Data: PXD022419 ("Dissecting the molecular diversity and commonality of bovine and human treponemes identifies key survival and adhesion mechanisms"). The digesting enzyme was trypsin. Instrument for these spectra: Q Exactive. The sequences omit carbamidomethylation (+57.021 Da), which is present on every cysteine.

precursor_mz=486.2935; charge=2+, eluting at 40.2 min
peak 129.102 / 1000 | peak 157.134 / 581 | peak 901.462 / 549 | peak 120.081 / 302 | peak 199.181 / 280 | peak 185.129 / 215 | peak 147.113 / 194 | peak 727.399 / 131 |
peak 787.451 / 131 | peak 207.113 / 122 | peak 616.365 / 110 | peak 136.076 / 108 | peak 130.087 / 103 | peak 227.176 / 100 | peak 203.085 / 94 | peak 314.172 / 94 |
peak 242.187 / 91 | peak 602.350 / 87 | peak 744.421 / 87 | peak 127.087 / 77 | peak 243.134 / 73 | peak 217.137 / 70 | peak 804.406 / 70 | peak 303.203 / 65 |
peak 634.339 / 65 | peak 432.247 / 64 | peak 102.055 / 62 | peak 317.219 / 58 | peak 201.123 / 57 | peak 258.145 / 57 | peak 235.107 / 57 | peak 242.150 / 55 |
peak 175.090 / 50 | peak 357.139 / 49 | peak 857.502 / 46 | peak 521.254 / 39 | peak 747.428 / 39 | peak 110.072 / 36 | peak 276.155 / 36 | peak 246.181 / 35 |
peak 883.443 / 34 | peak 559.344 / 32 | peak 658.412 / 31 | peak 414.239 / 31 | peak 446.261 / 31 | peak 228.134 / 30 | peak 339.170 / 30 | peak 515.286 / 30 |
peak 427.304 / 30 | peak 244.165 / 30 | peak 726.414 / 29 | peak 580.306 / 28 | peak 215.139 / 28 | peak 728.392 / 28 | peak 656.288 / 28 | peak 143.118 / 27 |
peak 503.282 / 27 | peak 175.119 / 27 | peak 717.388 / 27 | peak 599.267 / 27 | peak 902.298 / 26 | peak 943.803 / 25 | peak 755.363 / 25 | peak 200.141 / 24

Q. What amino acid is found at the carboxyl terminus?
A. Lysine, symbol K.

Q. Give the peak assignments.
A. 102.055 is E immonium; 129.102 is y_1-H2O; 130.087 is y_1-NH3; 147.113 is y_1; 157.134 is a_2; 185.129 is b_2; 246.181 is y_2; 314.172 is b_3; 317.219 is y_3; 446.261 is y_4; 559.344 is y_5; 658.412 is y_6; 787.451 is y_7

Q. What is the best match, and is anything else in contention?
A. ALEVIEAVK
Match confidence: 99%
Another precursor seems to contribute: LAMLKPSDGIEGVK/3 at m/z 486.61, with 303.203 is y_3; 432.247 is y_4; 602.350 is y_6; 804.406 is y_8; 901.462 is y_9